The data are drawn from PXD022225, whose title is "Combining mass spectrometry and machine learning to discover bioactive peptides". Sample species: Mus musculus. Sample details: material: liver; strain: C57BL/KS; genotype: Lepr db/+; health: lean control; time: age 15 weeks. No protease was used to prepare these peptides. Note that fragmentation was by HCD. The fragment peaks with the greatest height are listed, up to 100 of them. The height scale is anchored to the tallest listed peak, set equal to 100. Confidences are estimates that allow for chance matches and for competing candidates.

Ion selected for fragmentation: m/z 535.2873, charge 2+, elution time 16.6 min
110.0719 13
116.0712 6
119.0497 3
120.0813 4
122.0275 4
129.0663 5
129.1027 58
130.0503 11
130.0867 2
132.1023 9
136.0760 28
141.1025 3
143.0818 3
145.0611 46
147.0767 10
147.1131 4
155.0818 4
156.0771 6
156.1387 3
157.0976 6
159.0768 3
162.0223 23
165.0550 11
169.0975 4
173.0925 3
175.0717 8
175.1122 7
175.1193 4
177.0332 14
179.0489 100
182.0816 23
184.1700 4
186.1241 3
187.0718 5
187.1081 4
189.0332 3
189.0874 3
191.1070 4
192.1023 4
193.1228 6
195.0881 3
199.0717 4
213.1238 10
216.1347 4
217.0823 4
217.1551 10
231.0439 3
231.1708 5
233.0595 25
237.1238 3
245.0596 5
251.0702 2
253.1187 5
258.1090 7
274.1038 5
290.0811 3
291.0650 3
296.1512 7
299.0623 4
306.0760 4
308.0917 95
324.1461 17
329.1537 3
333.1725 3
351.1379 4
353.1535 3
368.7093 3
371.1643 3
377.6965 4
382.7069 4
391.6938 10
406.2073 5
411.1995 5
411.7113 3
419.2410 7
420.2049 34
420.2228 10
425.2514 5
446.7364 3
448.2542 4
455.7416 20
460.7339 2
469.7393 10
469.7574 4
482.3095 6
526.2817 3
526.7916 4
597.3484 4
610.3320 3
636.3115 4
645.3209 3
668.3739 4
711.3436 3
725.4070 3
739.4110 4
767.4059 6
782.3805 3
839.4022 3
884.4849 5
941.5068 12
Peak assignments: 132.1023 -> y1+; 231.1708 -> y2+; 425.2514 -> y4+; 767.4059 -> y7+; 448.2542 -> y8++; 175.0717 -> b2+; 645.3209 -> b6+; 782.3805 -> b7+; 391.6938 -> b7++; 839.4022 -> b8+; 420.2049 -> b8++; 469.7393 -> b9++; 411.1995 -> b8-H2O++; 460.7339 -> b9-H2O++; 147.0767 -> a2+; 526.2817 -> p-H2O++; 110.0719 -> Imm-H
Proposed sequence: SSKNLDHGVL, very likely
Chemical formula: C45H76N14O16
Theoretical neutral mass: 1068.5564 Da
Intensity explained: 15%
Cleavages seen: 6 of 9
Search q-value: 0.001
Source protein: Procathepsin L (Ctsl, P06797)
Protein positions: 270-279
Protein's organism: Mus musculus
Order not fixed by the main ion series: N4-D6